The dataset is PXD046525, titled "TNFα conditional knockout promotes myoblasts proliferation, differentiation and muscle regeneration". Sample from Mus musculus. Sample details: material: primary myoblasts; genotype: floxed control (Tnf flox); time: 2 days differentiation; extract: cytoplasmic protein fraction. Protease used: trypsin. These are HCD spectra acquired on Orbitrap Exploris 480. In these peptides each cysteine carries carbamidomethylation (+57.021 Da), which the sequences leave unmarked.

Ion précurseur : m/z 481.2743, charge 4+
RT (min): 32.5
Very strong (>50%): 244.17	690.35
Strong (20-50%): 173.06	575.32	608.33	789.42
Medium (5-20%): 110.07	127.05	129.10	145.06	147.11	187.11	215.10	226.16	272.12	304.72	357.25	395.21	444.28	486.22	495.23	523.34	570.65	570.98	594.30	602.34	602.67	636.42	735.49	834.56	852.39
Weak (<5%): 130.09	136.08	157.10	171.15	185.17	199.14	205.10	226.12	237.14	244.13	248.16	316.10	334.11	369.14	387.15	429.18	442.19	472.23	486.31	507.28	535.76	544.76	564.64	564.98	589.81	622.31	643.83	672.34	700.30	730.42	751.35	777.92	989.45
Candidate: VLRPGLVVVHTEDGTTTK (almost certain)
Modified residues: none; Error: +2.5 ppm; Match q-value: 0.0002; From protein: ATP synthase F(1) complex subunit delta, mitochondrial (Atp5f1d, Q9D3D9); Protein's organism: Mus musculus; Observed mass: 1921.068 Da; Termini: one end was not made by the enzyme; Order not shown by the fragments: R3-G5, G14-T16
Ion assignments: y(1) at 147.11 | y(2) at 248.16 | y(5) at 507.28 | y(6) at 622.31 | y(7) at 751.35 | y(8) at 852.39 | y(9) at 989.45 | y(9)++ at 495.23 | y(10)++ at 544.76 | y(11)++ at 594.30 | y(12)++ at 643.83 | y(16)+++ at 570.65 | y(17)+++ at 608.33 | b(5) at 523.34 | b(6) at 636.42 | b(7) at 735.49 | b(8) at 834.56 | y(1)-H2O at 129.10 | y(1)-NH3 at 130.09 | y(9)-H2O++ at 486.22 | y(10)-H2O++ at 535.76 | a(2) at 185.17 | imm. H at 110.07 | y(16)+++ iso1 at 570.98